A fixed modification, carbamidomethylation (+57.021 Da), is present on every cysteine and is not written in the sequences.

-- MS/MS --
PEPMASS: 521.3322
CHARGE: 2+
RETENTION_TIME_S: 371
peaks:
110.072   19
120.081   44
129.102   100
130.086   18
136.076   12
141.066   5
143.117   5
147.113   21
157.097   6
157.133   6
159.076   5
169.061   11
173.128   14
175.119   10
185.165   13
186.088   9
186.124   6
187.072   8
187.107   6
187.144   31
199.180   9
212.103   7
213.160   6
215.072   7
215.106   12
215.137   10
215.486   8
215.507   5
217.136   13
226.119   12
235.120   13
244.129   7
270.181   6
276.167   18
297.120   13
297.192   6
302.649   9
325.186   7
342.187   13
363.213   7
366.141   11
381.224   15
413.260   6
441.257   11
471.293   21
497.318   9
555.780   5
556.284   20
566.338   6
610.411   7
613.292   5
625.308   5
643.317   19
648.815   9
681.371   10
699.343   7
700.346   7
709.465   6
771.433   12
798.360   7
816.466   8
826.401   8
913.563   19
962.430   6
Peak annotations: {"120.08": "immonium F", "129.10": "y1-H2O", "130.09": "y1-NH3", "147.11": "y1", "186.12": "b2", "297.19": "y5-NH3^2", "497.32": "y4", "610.41": "y5", "709.47": "y6", "913.56": "y8"}
Sequences that fit:
  KGFVLPRPK, probability 0.99
Modifications: none | Calculated mass: 1040.6495 Da | Precursor error: +0.3 ppm | Bonds covered: 6 of 8 | Measured neutral mass: 1040.650 Da | Stretches of unproven order: P6-P8

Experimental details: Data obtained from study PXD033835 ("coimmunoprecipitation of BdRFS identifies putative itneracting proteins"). The sample was taken from Brachypodium distachyon. Proteins were proteolysed with trypsin. The spectra come from Q Exactive HF, and fragmentation was by HCD.